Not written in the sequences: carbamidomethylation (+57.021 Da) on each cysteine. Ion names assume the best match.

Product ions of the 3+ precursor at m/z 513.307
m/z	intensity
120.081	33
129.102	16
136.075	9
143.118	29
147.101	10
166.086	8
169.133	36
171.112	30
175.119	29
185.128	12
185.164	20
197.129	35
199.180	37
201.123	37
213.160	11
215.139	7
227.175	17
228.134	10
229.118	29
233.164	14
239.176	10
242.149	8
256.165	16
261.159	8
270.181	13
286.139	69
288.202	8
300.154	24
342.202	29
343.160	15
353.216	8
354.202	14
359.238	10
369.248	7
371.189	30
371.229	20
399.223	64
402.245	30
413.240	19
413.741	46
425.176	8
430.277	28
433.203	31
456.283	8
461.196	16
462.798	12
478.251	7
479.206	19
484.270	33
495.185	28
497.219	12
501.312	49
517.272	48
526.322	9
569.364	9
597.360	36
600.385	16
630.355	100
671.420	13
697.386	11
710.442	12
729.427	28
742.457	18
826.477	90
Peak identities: 175.119 is y1; 288.202 is y2; 359.238 is y3; 430.277 is y4; 501.312 is y5; 600.385 is y6; 671.420 is y7; 742.457 is y8; 213.160 is b2; 270.181 is b3; 697.386 is b7; 185.164 is a2
Shortlist:
1. VIGQVEAVAAVAAAIR (0.90)
Mods: none | Chemical formula: C68H120N20O20 | Monoisotopic mass: 1536.8988 Da | Explained intensity: 15% | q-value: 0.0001 | Neutral mass: 1536.899 Da
Looks chimeric with: ILDLAALPVLDVQR (3+, m/z 512.64): 227.175 is b2; 342.202 is b3; 402.245 is y3; 517.272 is y4; 526.322 is b5; 597.360 is b6; 630.355 is y5; 710.442 is b7; 729.427 is y6; 826.477 is y7

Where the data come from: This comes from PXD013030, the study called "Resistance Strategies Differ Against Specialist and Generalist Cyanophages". Sample conditions: organism: Synechococcus; treatment: uninfected. The digestion used trypsin. Run on Q Exactive, fragmented with HCD.